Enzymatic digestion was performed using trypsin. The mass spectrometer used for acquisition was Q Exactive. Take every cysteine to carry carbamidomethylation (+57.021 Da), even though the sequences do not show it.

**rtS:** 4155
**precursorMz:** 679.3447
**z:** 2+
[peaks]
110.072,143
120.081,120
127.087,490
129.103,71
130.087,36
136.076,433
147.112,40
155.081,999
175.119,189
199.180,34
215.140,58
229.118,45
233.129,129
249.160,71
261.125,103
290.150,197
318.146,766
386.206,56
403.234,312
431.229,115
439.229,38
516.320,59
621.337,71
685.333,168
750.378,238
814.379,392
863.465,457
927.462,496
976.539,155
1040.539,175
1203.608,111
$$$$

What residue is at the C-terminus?
Arginine, R.

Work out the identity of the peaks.
y1 = 175.119 | y3 = 439.229 | y5 = 685.333 | y6 = 814.379 | y7 = 927.462 | y8 = 1040.539 | y9 = 1203.608 | b2 = 155.081 | b3 = 318.146 | b4 = 431.229 | y5-CH4SO = 621.337 | y6-CH4SO = 750.378 | y7-CH4SO = 863.465 | a2 = 127.087 | a3 = 290.150 | a4 = 403.234 | int(EV) = 229.118 | int(PY-CO) = 233.129 | int(PY) = 261.125 | imm. Y = 136.076

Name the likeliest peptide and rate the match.
GPYILEVM[Oxidation]TYR (very high, 99%)

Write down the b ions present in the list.
b2, b3 and b4.

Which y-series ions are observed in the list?
y1, y3, y5, y6, y7, y8 and y9.

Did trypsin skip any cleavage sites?
There are none.

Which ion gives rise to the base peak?
At m/z 155.081 the ion is b2, which denotes the first 2 residues (GP), charge 1+.